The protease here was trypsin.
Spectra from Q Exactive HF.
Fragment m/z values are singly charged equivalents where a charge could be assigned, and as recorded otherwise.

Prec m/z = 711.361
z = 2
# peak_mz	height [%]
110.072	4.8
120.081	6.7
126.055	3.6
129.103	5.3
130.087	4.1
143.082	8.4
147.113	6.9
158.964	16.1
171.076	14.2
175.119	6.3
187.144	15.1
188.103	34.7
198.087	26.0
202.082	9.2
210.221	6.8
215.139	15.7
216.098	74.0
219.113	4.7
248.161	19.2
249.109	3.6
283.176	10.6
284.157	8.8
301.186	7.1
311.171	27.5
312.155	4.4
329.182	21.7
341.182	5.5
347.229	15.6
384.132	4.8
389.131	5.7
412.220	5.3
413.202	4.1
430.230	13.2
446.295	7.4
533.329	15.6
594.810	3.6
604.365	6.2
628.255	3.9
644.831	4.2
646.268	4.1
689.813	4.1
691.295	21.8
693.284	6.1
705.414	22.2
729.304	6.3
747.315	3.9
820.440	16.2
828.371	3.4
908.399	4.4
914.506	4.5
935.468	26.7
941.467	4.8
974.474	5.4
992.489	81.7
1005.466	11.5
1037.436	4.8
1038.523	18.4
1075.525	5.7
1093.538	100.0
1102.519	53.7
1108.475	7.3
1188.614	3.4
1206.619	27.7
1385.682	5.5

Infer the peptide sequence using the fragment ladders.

The precursor sits at m/z 711.361 with charge 2+, so the neutral mass is 1420.707 Da.

y ladder (C-terminus first), start = water + proton (19.018):
y1 147.113: +128.095 = K
y2 248.161: +101.048 = T
y3 347.229: +99.068 = V
y4 446.295: +99.066 = V
y5 533.329: +87.034 = S
y6 604.365: +71.036 = A
y7 705.414: +101.049 = T
y8 820.440: +115.026 = D
y9 935.468: +115.028 = maybe D
y10 992.489: +57.021 = G
y11 1093.538: +101.049 = T
y12 1206.619: +113.081 = L/I
Taking the last y ion from MH+ leaves 215.10 = a gap that fits N + T, or Q + S (order open)

b series read N-terminus first; origin at a proton (1.007):
b2 216.098: +215.091 = a gap that fits N + T, or Q + S (order open)
b3 329.182: +113.084 = L/I
b4 430.230: +101.048 = T

From these steps alone: [215.091]LTG[115.028]DTASVVTK. Any L could be I.

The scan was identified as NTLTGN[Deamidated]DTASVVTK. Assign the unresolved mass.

NT accounts for the 215.091 gap (calc. 215.091).
N[Deamidated] accounts for the 115.028 gap (calc. 115.027).
Whole peptide: calculated 1420.705 Da, measured 1420.707.

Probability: 0.99
Ions assigned:
ion	m/z
y11	1093.538
y10	992.489
b2	216.098
a2	188.103
y12	1206.619
b3-H2O	311.171
y9	935.468
b2-H2O	198.087
y7	705.414
b3	329.182
y2	248.161
y8	820.440
internal TL	215.139
y5	533.329
y3	347.229
internal TL-CO	187.144
b4	430.230
y4	446.295
a3	301.186
y1	147.113
y6	604.365
internal TGN[Deamidated]D	389.131
y11-H2O	1075.525
y10-H2O	974.474
b4-H2O	412.220
y1-H2O	129.103
b3-NH3	312.155
b4-NH3	413.202
y1-NH3	130.087
y12-H2O++	594.810
y12-H2O	1188.614